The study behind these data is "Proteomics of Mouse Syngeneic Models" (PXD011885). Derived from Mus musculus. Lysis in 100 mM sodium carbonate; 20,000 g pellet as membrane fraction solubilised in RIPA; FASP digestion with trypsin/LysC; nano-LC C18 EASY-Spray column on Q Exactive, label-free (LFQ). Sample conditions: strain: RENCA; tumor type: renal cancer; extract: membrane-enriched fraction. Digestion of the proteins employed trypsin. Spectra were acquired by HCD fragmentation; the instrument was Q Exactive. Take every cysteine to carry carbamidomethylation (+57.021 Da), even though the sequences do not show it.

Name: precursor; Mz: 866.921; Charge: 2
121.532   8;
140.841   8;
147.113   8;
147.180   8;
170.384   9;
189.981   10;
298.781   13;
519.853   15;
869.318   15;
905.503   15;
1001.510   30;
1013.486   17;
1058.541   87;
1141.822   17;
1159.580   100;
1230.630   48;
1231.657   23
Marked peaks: 147.113 = y1 +K; 1001.510 = y9; 1058.541 = y10 +G; 1159.580 = y11 +T; 1230.630 = y12 +A
Sequence: ATENSATGPTDVELEAK (probable, 90%)
Formula: C71H117N19O31
Monoisotopic mass: 1731.8163 Da
Explained intensity: 64%
Cleavages seen: 5 of 16
Taxon: Mus musculus
Order not shown by the fragments: A1-S5, P9-A16